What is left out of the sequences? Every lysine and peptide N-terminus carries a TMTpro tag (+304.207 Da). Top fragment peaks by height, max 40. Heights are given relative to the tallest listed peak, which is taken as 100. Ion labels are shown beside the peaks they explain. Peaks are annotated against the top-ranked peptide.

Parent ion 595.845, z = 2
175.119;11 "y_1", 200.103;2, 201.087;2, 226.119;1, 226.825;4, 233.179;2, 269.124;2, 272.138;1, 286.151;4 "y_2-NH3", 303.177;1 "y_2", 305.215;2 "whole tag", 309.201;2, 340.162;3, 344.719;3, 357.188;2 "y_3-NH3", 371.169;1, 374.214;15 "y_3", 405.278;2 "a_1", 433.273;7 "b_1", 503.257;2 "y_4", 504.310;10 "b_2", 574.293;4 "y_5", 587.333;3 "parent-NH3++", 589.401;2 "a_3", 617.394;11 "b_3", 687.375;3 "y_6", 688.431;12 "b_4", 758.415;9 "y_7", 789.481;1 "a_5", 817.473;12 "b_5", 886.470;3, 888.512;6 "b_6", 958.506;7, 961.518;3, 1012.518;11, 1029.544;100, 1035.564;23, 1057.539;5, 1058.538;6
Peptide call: QALAEAQR 0.99
Calculated monoisotopic mass: 1189.6740 Da
Share of listed intensity explained: 40%
Bonds covered: 7 of 7
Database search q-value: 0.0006
Organism: Bdellovibrio bacteriovorus
Stretches of unproven order: none

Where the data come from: The sample is from Bdellovibrio bacteriovorus HD100. Experimental condition: strain: HD100 and K-12 MG1655; material: cell pellet; genotype: wild type; medium: Ca/HEPES buffer. The protease here was trypsin. Acquired on Orbitrap Fusion Lumos.